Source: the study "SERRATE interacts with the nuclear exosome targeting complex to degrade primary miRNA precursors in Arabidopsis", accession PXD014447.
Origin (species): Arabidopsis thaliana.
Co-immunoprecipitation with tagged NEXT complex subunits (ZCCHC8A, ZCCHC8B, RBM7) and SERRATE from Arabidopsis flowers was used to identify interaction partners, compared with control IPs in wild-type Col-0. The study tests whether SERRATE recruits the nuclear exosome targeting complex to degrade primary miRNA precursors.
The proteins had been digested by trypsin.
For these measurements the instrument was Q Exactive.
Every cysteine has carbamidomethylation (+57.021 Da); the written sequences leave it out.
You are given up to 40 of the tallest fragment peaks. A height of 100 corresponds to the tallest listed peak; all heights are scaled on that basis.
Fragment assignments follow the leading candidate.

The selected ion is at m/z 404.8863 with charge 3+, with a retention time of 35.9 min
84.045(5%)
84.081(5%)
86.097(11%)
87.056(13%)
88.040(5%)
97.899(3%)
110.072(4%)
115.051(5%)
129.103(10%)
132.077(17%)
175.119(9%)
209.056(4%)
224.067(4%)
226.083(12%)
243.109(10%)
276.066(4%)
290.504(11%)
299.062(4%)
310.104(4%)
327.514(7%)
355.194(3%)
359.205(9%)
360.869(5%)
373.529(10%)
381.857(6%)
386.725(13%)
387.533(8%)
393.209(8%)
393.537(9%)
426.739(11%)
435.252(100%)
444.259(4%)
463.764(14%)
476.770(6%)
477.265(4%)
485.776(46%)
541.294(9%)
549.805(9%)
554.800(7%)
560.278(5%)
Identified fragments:
- 175.119: y1 +R
- 359.205: y3 +PS
- 386.725: y7++
- 435.252: y8++ +P
- 290.504: y8+++
- 485.776: y9++ +T
- 549.805: y10++ +Q
- 243.109: b2 +NQ
- 426.739: y8-NH3++
- 476.770: y9-H2O++
- 477.265: y9-NH3++
- 541.294: y10-NH3++
- 226.083: b2-NH3
- 87.056: a1
- 84.045: imm(Q-NH3)
- 86.097: imm(L/I)
Hits:
#1 NQTPGSRLPSR 99%
Modified residues: none
Formula: C49H85N19O17
Calculated mass: 1211.6371 Da
Share of listed intensity explained: 64%
Bonds covered: 6 of 10
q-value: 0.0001
Neutral mass: 1211.637 Da
Order taken from the database: G5-L8, P9-S10